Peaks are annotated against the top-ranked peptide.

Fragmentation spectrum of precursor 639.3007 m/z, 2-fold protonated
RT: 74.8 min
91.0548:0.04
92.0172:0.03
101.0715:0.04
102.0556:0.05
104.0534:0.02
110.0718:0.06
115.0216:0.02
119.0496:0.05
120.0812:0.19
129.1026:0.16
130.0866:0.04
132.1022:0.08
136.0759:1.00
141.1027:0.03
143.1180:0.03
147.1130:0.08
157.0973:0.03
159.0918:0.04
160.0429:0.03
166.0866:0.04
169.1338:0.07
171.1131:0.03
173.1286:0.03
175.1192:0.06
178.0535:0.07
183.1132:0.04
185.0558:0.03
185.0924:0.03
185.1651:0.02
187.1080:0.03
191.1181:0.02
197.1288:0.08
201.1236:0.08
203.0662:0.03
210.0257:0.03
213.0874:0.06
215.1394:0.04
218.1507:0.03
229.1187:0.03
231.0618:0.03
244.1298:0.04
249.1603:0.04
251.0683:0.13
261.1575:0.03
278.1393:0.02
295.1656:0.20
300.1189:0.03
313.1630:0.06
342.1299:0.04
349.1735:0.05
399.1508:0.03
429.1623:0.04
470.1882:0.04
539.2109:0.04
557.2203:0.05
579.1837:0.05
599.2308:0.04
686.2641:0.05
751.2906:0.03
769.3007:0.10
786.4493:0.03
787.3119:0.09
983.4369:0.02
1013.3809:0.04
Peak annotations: 102.0556: imm(E); 132.1022: y1; 136.0759: imm(Y); 157.0973: a2; 169.1338: int PV-CO; 185.0924: b2; 197.1288: int PV; 213.0874: int PD; 295.1656: y2; 300.1189: b3; 342.1299: int PDE; 399.1508: int PDEG; 429.1623: b4; 470.1882: int PDEGA; 539.2109: b6-H2O; 557.2203: b6; 599.2308: int PDEGAE; 686.2641: b7; 769.3007: b8-H2O; 787.3119: b8; 983.4369: b10
Match: SPDEGAETPVYL (confidence 0.99)
Intensity explained: 52%
Bonds covered: 8 of 11
Neutral mass: 1276.587 Da
Order not shown by the fragments: S1-P2, G5-A6, P9-V10

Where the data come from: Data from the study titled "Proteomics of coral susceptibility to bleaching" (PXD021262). The sample: organism: Montipora capitata; material: coral tissue and skeletal matrix. Protein digestion was performed with trypsin. Acquisition: HCD on Q Exactive.